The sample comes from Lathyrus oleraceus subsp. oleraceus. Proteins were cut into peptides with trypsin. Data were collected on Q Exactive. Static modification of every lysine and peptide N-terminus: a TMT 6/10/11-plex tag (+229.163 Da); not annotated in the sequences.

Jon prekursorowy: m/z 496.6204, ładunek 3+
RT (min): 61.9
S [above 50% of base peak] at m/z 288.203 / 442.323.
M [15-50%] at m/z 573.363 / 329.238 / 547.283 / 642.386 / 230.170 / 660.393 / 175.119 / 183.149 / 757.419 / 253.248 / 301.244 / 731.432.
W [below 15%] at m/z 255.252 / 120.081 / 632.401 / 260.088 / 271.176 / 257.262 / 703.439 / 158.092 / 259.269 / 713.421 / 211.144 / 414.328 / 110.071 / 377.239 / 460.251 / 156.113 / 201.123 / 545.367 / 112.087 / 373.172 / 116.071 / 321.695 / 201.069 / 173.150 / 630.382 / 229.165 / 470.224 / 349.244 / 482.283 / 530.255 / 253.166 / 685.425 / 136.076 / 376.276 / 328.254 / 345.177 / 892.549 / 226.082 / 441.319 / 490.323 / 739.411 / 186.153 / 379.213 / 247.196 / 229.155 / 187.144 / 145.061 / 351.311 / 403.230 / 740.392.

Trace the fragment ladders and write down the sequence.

In neutral form, the 3+ precursor at m/z 496.6204 has a mass of 1486.839 Da.

y ladder as read from the C-terminus, with water plus a proton (19.018) as the base:
y1 175.119: +156.101 = R
y2 288.203: +113.084 = L/I
y3 403.230: +115.027 = D
y4 460.251: +57.021 = G
y5 547.283: +87.032 = S
y7 757.419: +210.136 = a gap that may be L/I + P (this step gives no order)
Whole peptide (MH+) minus the last y ion: 730.43 = a stretch that the mass alone does not identify

b series (read from the N-terminus; start 1.007, a proton):
b1 329.238: +328.231 = V with the terminal +229.16
b2 442.323: +113.085 = L/I
b3 573.363: +131.040 = M
b4 660.393: +87.030 = S
b5 731.432: +71.039 = A

Putting the steps together: VLMSA{210.136}SGDLR. This is not a full sequence. Any L could be I.

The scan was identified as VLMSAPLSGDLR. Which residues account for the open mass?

210.136 = PL (calculated 210.137)
The whole peptide comes to 1486.838 Da, against 1486.839 measured.

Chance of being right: 0.99
Assignments:
mz,ion
112.087,immonium R-NH3
145.061,internal-SG
158.092,y1-NH3
175.119,y1
183.149,internal-PL-CO
201.123,internal-LS
211.144,internal-PL
230.170,whole tag
260.088,internal-SGD
271.176,y2-NH3
288.203,y2
301.244,a1
329.238,b1
373.172,internal-LSGD
379.213,y7²⁺
403.230,y3
414.328,a2
442.323,b2
460.251,y4
470.224,internal-PLSGD
530.255,y5-NH3
545.367,a3
547.283,y5
573.363,b3
632.401,a4
642.386,b4-H2O
660.393,b4
703.439,a5
713.421,b5-H2O
731.432,b5
739.411,y7-H2O
740.392,y7-NH3
757.419,y7